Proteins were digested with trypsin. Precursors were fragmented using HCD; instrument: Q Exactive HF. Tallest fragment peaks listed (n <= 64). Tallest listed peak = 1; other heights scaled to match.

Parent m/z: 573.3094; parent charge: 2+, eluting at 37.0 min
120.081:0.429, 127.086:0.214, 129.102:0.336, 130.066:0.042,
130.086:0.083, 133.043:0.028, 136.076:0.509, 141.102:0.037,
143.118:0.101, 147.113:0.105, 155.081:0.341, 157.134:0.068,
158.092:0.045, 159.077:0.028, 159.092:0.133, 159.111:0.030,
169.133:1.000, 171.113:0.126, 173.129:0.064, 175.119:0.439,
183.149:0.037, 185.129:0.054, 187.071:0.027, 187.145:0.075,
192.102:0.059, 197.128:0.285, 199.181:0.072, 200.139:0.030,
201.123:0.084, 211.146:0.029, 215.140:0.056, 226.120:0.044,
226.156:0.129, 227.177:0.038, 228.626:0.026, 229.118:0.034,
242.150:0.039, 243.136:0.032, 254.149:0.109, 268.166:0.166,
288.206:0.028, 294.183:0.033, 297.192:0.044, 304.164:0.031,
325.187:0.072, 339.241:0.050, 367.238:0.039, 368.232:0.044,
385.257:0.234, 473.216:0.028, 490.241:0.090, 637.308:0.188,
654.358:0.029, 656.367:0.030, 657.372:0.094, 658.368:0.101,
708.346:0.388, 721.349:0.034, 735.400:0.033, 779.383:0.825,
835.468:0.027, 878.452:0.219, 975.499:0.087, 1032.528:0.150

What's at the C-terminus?
Arginine, i.e. R.

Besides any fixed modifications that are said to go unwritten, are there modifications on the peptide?
No, none to report.

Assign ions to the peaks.
175.119 = y1 +R, 304.164 = y2 +E, 490.241 = y3 +W, 637.308 = y4 +F, 708.346 = y5 +A, 779.383 = y6 +A, 878.452 = y7 +V, 975.499 = y8 +P, 1032.528 = y9 +G, 171.113 = b2 +LG, 268.166 = b3 +P, 367.238 = b4 +V, 158.092 = y1-NH3, 473.216 = y3-NH3, 143.118 = a2, 339.241 = a4, 127.086 = GP-CO internal, 155.081 = GP internal, 169.133 = PV-CO internal, 197.128 = PV internal, 242.150 = VAA internal, 254.149 = GPV internal, 325.187 = GPVA internal, 120.081 = immonium F, 159.092 = immonium W

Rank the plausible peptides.
  LGPVAAFWER 0.99